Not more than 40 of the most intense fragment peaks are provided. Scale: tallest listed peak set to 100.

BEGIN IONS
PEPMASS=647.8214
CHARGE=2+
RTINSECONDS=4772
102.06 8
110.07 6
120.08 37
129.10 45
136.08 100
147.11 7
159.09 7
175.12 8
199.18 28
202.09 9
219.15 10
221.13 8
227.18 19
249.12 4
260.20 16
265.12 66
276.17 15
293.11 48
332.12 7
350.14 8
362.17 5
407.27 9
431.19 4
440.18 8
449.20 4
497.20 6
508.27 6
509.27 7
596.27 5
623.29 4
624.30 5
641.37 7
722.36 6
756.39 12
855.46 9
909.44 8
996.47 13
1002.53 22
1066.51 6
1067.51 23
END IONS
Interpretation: YEFVDSFFKI
Reliability: 0.50
Not ruled out: YEFVDSFFKL (confidence 0.50)
I/L variants: identical fragment masses.
Peak assignments for the leading candidate: 136.08 (imm Y), 265.12 (a_2), 293.11 (b_2), 120.08 (imm F), 1002.53 (y_8), 260.20 (y_2), 276.17 (internal-FK), 756.39 (y_6), 855.46 (y_7), 407.27 (y_3), 350.14 (internal-DSF), 102.06 (imm E), 440.18 (b_3), 641.37 (y_5), 332.12 (internal-DSF-H2O), 497.20 (internal-DSFF), 449.20 (internal-FVDS)

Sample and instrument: Species: Maribacter sp. MAR_2009_72. Conditions of this sample: strain: MAR_2009_72 (DSM 29384); material: cells; medium: HaHa_100V with 0.3 g/L casamino acids; treatment: galactose; dose: 2 g/L; time: harvest at OD600 0.25. The proteins had been digested by trypsin. The fragmentation method was HCD, and the measurements were made on Q Exactive HF.